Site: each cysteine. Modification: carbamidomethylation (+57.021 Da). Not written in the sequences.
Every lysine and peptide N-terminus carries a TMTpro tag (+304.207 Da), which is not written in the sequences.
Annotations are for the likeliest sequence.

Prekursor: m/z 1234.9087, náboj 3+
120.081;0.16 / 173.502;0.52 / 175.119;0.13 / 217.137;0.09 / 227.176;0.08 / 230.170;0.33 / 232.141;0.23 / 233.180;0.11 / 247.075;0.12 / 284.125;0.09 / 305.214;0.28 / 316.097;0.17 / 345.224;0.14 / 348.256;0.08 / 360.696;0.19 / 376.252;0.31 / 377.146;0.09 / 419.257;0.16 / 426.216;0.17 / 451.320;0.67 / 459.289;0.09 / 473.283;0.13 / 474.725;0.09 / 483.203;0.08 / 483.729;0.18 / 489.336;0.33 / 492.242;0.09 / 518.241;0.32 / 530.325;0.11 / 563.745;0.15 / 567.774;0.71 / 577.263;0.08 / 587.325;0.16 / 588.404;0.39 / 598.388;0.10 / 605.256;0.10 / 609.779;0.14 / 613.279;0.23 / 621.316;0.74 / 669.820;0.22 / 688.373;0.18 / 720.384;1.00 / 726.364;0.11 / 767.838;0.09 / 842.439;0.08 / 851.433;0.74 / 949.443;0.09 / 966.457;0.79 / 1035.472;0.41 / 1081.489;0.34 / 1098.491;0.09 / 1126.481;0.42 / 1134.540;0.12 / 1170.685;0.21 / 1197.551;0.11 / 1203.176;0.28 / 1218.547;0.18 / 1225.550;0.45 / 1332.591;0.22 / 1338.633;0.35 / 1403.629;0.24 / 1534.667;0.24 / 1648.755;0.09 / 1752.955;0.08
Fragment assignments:
m/z 120.081: imm. F
m/z 175.119: y1
m/z 227.176: IL internal
m/z 232.141: y2
m/z 247.075: MD internal
m/z 305.214: cleaved tag
m/z 345.224: y3
m/z 377.146: DGGF internal
m/z 419.257: b1
m/z 473.283: y4
m/z 474.725: y8-H2O(2+)
m/z 587.325: y5
m/z 609.779: y10(2+)
m/z 621.316: b3
m/z 688.373: y6
m/z 720.384: b4
m/z 767.838: y13(2+)
m/z 966.457: b6
m/z 1081.489: y9
m/z 1098.491: a7
m/z 1126.481: b7
m/z 1197.551: a8
m/z 1218.547: y10
m/z 1225.550: b8
m/z 1332.591: y11
m/z 1338.633: b9
m/z 1403.629: y12
m/z 1534.667: y13
Interpretation: NSDVMDCVILDDGGFLLMANHDDYTNQIGR (99%)
PTMs: only the fixed ones
Formula: C150[13C]7H245N41[15N]2O54S3
Intensity explained: 48%
Bond coverage: 18 of 29
Measured neutral mass: 3701.704 Da
Order not shown by the fragments: S2-D3, M5-D6, L10-L17, D22-Y24

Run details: The sample is from Rattus norvegicus. Recorded for this sample: material: whole brain. Proteolysis was carried out with trypsin. Acquisition: HCD on Orbitrap Fusion.